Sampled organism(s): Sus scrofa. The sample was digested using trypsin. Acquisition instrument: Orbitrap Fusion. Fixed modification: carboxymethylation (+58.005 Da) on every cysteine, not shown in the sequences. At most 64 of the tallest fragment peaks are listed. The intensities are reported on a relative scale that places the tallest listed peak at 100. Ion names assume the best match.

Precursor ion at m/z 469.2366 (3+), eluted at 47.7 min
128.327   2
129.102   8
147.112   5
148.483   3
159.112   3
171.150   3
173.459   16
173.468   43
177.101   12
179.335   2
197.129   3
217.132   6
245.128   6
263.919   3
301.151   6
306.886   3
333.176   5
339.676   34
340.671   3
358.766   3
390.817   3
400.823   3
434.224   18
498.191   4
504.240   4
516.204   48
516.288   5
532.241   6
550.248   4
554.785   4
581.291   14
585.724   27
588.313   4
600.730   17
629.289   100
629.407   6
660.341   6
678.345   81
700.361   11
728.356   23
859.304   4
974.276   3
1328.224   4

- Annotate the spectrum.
  147.112 is y1 +K, 333.176 is y3 +GE, 434.224 is y4 +T, 581.291 is y5 +F, 678.345 is y6 +P, 339.676 is y6^2, 516.204 is b4, 629.289 is b5 +L, 728.356 is b6 +V, 129.102 is y1-18, 660.341 is y6-18, 498.191 is b4-18, 700.361 is a6, 197.129 is int VP, 217.132 is int PF-28, 245.128 is int PF, 532.241 is int PFTGE

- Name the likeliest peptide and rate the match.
  ERDDLVPFTGEK (secure)

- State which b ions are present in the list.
  b4, b5 and b6.

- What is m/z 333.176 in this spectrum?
  The peak at m/z 333.176 belongs to y3, i.e. the last 3 residues (GEK), charge 1+.

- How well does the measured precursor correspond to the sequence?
  The calculated m/z is 469.2368, so the error is -0.4 ppm.